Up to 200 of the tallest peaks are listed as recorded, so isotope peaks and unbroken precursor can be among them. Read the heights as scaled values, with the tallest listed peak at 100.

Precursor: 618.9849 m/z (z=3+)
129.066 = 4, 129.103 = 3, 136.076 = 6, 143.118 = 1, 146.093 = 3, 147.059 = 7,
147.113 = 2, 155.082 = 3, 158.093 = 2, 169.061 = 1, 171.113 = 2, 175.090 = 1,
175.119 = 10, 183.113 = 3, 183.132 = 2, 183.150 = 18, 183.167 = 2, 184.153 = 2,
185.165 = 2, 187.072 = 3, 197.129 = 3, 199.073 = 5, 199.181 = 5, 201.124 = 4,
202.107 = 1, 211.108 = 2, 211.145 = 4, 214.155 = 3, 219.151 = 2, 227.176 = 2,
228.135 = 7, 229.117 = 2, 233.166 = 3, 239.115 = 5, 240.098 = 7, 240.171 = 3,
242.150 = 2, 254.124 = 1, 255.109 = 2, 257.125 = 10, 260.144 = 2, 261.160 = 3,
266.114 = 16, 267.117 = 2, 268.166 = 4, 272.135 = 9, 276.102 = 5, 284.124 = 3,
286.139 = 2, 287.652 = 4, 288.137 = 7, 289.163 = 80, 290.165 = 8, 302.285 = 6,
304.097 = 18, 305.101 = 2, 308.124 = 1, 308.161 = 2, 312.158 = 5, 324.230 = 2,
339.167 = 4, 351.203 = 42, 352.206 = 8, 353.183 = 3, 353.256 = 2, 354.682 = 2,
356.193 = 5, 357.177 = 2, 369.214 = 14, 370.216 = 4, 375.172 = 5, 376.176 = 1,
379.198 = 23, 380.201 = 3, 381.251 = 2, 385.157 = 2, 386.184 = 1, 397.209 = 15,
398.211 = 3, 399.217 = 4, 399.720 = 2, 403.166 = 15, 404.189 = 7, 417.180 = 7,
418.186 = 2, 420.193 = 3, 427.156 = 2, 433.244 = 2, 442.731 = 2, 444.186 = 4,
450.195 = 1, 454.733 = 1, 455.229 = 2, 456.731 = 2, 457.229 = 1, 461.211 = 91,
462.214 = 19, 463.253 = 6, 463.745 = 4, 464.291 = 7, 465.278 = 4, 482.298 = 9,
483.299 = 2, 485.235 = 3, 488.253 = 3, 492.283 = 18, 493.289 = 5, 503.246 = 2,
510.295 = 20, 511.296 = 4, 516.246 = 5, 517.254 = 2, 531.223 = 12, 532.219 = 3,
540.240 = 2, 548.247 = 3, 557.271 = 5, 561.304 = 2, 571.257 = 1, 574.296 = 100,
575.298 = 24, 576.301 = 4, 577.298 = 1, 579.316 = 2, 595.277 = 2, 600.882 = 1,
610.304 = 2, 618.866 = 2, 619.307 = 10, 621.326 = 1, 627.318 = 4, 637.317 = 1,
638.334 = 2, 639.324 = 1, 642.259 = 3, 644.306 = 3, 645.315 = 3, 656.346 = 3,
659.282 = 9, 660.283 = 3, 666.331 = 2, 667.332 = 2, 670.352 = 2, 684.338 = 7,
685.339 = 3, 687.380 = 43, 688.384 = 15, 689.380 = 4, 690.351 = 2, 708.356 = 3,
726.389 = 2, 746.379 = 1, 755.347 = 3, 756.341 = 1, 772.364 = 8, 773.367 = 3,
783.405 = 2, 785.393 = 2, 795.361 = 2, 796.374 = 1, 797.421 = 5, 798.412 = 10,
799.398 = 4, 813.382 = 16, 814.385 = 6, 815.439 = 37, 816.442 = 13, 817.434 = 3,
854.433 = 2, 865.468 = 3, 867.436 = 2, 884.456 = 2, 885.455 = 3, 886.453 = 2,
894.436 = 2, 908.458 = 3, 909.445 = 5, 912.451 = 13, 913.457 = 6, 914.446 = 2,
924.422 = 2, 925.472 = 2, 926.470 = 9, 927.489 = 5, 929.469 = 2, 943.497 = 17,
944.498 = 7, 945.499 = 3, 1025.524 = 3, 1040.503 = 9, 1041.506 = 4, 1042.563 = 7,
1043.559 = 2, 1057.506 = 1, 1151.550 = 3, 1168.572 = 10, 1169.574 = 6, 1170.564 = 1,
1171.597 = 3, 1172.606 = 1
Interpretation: EGPIIC(pam)EVQQLLGDNR
Probability correct: 90%
Alternative assignments: none found
Modified residues: propionamide on C6 | Elemental formula: C78H131N23O27S | Calculated mass: 1853.9305 Da | Precursor mass error: +1.3 ppm | Explained intensity: 74% | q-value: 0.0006 | Protein: ATP synthase subunit beta, chloroplastic (atpB, D1J7B4) | Protein positions: 47-62 | Precursor neutral mass: 1853.933 Da
Peak annotations: 175.119 [y1], 289.163 [y2], 404.189 [y3], 461.211 [y4], 574.296 [y5], 287.652 [y5 2+], 687.380 [y6], 815.439 [y7], 943.497 [y8], 1042.563 [y9], 187.072 [b2], 284.124 [b3], 397.209 [b4], 510.295 [b5], 684.338 [b6], 813.382 [b7], 912.451 [b8], 1040.503 [b9], 1168.572 [b10], 158.093 [y1-NH3], 272.135 [y2-NH3], 444.186 [y4-NH3], 557.271 [y5-NH3], 670.352 [y6-NH3], 797.421 [y7-H2O], 798.412 [y7-NH3], 399.217 [y7-H2O 2+], 926.470 [y8-NH3], 169.061 [b2-H2O], 266.114 [b3-H2O], 379.198 [b4-H2O], 492.283 [b5-H2O], 666.331 [b6-H2O], 894.436 [b8-H2O], 1151.550 [b10-NH3], 369.214 [a4], 482.298 [a5], 656.346 [a6], 785.393 [a7], 884.456 [a8], 143.118 [int. LG-CO], 155.082 [int. GP], 171.113 [int. LG], 183.150 [int. PI-CO], 199.181 [int. II-CO], 201.124 [int. EV-CO], 211.108 [int. EV-H2O], 211.145 [int. PI], 214.155 [int. QL-CO], 227.176 [int. II], 228.135 [int. VQ], 229.117 [int. EV], 242.150 [int. QL], 257.125 [int. QQ], 260.144 [int. IC(pam)-CO], 268.166 [int. GPI], 276.102 [int. C(pam)E-CO], 286.139 [int. LGD], 288.137 [int. IC(pam)], 304.097 [int. C(pam)E], 324.230 [int. PII], 339.167 [int. EVQ-H2O], 356.193 [int. VQQ], 357.177 [int. EVQ], 381.251 [int. GPII], 385.157 [int. C(pam)EV-H2O], 403.166 [int. C(pam)EV], 417.180 [int. IC(pam)E], 485.235 [int. EVQQ], 516.246 [int. IC(pam)EV], 531.223 [int. C(pam)EVQ], 627.318 [int. PIIC(pam)E], 726.389 [int. PIIC(pam)EV], 184.153 [int. PI-CO isotope], 267.117 [b3-H2O isotope], 290.165 [y2 isotope], 305.101 [int. C(pam)E isotope], 370.216 [a4 isotope], 380.201 [b4-H2O isotope], 398.211 [b4 isotope], 399.720 [y7-H2O 2+ isotope], 418.186 [int. IC(pam)E isotope], 462.214 [y4 isotope], 483.299 [a5 isotope], 493.289 [b5-H2O isotope], 511.296 [b5 isotope], 517.254 [int. IC(pam)EV isotope], 575.298 [y5 isotope], 576.301 [y5 2nd isotope], 577.298 [y5 3rd isotope], 667.332 [b6-H2O isotope], 685.339 [b6 isotope], 688.384 [y6 isotope], 814.385 [b7 isotope], 816.442 [y7 isotope], 913.457 [b8 isotope], 944.498 [y8 isotope], 945.499 [y8 2nd isotope], 1041.506 [b9 isotope], 1043.559 [y9 isotope], 1169.574 [b10 isotope]

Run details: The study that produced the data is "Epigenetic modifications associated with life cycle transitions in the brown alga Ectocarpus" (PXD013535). The sample is from Ectocarpus siliculosus. Experimental condition: strain: Ec32; material: histones from isolated nuclei; extract: acid-extracted histones, SDS-PAGE gel band, protease digest. The proteins had been digested by trypsin. Precursors were fragmented using HCD; instrument: Q Exactive HF-X.